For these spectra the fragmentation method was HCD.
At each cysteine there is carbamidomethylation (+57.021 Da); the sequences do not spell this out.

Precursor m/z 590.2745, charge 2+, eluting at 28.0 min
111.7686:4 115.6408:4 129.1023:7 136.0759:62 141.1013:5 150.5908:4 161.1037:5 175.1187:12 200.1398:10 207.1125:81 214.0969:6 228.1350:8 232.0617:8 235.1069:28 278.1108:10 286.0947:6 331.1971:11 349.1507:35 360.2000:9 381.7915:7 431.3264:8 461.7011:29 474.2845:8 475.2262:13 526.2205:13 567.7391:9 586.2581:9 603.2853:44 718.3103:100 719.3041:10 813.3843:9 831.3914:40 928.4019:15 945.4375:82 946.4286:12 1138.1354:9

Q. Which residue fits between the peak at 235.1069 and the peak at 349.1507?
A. The gap is 114.0438, which matches asparagine (N), residue mass 114.0429.

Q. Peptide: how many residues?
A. It has 10 residues.

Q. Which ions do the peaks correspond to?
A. Imm-Y = 136.0759 | y1 = 175.1187 | NL-CO internal = 200.1398 | a2 = 207.1125 | NL internal = 228.1350 | b2 = 235.1069 | YN internal = 278.1108 | b3 = 349.1507 | y3 = 360.2000 | y4 = 475.2262 | y5-NH3 = 586.2581 | y5 = 603.2853 | y6 = 718.3103 | y7-H2O = 813.3843 | y7 = 831.3914 | y8-NH3 = 928.4019 | y8 = 945.4375

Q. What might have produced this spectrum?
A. AYNLDQDNAR (0.99)

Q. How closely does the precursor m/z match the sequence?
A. Referenced to the computed m/z of 590.2731, the error is +2.4 ppm.

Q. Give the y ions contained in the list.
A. y1, y3, y4, y5, y6, y7 and y8.

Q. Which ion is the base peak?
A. m/z 718.3103 is y6: the last 6 residues (DQDNAR), charge 1+.